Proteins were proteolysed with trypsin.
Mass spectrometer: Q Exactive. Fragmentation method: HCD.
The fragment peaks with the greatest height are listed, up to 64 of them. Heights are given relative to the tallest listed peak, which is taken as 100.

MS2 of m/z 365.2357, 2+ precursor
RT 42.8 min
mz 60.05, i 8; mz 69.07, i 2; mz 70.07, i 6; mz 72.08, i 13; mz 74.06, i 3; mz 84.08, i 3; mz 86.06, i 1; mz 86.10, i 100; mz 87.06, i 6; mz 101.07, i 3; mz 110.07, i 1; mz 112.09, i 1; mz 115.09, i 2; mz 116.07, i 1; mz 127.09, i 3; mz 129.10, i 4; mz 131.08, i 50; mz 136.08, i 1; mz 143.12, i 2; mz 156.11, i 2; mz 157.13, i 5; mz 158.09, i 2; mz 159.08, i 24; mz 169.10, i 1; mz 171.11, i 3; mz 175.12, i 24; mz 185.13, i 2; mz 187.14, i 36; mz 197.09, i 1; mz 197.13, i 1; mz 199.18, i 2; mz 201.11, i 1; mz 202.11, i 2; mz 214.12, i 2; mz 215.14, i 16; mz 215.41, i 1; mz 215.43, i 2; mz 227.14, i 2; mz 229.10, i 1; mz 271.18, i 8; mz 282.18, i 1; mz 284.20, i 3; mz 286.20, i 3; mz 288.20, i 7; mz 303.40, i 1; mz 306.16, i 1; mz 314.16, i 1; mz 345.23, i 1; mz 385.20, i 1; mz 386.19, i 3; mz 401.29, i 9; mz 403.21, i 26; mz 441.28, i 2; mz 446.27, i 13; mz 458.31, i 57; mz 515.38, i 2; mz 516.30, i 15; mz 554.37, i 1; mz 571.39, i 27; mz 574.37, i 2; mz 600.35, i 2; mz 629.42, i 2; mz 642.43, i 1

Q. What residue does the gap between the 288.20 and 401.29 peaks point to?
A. Gap 113.09: leucine or isoleucine (L/I), residue mass 113.08.

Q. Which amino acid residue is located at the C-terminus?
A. That is arginine (R).

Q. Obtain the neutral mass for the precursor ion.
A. The calculation (m/z − 1.00728) × 2 returns 728.457 Da.

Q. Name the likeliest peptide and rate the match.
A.
* SALGIIR - 0.99

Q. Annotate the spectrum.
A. 60.05 -> a1, 86.10 -> imm(L/I), 112.09 -> imm(R-NH3), 131.08 -> a2, 143.12 -> LG-CO internal, 157.13 -> AL-CO internal, 158.09 -> y1-NH3, 159.08 -> b2, 171.11 -> LG internal, 175.12 -> y1, 185.13 -> AL internal, 271.18 -> y2-NH3, 284.20 -> LGI internal, 286.20 -> y5++, 288.20 -> y2, 401.29 -> y3, 441.28 -> y4-NH3, 458.31 -> y4, 554.37 -> y5-NH3, 571.39 -> y5, 642.43 -> y6

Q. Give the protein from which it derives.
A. HEAT repeat protein (HNP85_000740, A0A8T4H090), residues 568 to 574; the same sequence is also encoded elsewhere (other genes: 12).

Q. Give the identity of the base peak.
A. Peak at m/z 86.10, assigned imm(L/I): the immonium ion of leucine or isoleucine.

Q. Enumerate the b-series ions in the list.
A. b2.